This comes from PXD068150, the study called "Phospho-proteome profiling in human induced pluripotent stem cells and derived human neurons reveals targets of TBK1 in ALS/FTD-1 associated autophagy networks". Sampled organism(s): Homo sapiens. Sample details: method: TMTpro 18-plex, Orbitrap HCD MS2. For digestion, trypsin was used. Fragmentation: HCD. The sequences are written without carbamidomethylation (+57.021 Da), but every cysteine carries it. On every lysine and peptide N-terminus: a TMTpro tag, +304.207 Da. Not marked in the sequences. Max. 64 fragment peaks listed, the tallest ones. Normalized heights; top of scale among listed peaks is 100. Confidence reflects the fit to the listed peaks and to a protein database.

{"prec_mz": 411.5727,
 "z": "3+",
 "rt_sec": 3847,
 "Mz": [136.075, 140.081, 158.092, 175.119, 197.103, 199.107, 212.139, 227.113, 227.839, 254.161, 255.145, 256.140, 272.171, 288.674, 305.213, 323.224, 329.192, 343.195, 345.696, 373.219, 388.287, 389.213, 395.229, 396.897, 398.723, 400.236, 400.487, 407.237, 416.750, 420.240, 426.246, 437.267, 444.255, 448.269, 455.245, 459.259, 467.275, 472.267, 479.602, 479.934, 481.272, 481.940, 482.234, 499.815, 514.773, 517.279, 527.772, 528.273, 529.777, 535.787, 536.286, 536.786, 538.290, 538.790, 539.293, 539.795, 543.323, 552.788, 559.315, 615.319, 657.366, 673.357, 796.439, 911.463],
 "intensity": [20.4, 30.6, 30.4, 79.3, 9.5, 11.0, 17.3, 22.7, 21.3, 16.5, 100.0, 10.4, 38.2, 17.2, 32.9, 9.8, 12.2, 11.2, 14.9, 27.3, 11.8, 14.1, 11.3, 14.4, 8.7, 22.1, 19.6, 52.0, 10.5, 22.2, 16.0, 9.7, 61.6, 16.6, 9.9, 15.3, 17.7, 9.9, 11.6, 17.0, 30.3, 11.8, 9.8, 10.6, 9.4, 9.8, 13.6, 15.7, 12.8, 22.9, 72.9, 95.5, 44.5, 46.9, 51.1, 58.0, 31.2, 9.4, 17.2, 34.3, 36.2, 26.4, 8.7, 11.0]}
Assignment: DRNVATPR
Match confidence: confident, 99%
Competing matches: nothing close
Chemical formula: C45[13C]7H90N16[15N]2O16
Precursor error: +0.4 ppm
Bond coverage: 7 of 7
Precursor neutral mass: 1231.696 Da
Order taken from the database: none
Identified fragments:
mz,ion
175.119,y1
272.171,y2
373.219,y3
444.255,y4
543.323,y5
657.366,y6
407.237,y7²⁺
420.240,b1
288.674,b2²⁺
345.696,b3²⁺
395.229,b4²⁺
481.272,b6²⁺
158.092,y1-NH3
254.161,y2-H2O
255.145,y2-NH3
426.246,y4-H2O
796.439,y7-NH3
398.723,y7-NH3²⁺
559.315,b2-NH3
673.357,b3-NH3
472.267,b6-H2O²⁺
199.107,internal TP
305.213,cleaved tag